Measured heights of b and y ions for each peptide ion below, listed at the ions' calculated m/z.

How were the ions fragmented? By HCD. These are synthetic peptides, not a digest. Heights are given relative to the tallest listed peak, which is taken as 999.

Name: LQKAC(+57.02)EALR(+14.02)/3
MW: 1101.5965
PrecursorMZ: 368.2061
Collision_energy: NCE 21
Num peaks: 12
189.135 100 y1
242.150 70 b2
302.219 130 y2
365.681 10 b6 2+
373.256 190 y3
401.200 10 b7 2+
431.234 999 y7 2+
495.263 709 y8 2+
502.298 130 y4
601.313 20 b5
662.329 120 y5
733.366 230 y6

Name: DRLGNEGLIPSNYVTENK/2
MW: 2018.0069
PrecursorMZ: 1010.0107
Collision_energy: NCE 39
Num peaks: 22
147.113 210 y1
261.156 679 y2
272.135 80 b2
390.198 80 y3
442.241 30 b4
491.246 330 y4
556.284 70 b5
590.314 90 y5
685.326 230 b6
715.357 30 b13 2+
742.348 210 b7
753.378 30 y6
855.432 689 b8
952.497 40 y17 2+
968.516 999 b9
1051.505 70 y9
1152.601 100 b11
1266.644 310 b12
1429.707 90 b13
1528.775 30 b14
1629.823 20 b15
1758.866 30 b16

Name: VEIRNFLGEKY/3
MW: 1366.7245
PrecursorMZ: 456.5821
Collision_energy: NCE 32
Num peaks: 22
182.081 360 y1
229.118 509 b2
248.624 20 y4 2+
249.655 10 b4 2+
305.166 30 y5 2+
306.677 50 b5 2+
310.176 869 y2
380.211 60 b6 2+
439.219 70 y3
496.240 869 y4
498.303 60 b4
513.772 100 y8 2+
570.314 999 y9 2+
609.324 200 y5
612.346 340 b5
634.835 889 y10 2+
756.393 40 y6
759.415 470 b6
870.436 20 y7
872.499 20 b7
929.520 20 b8
1058.563 30 b9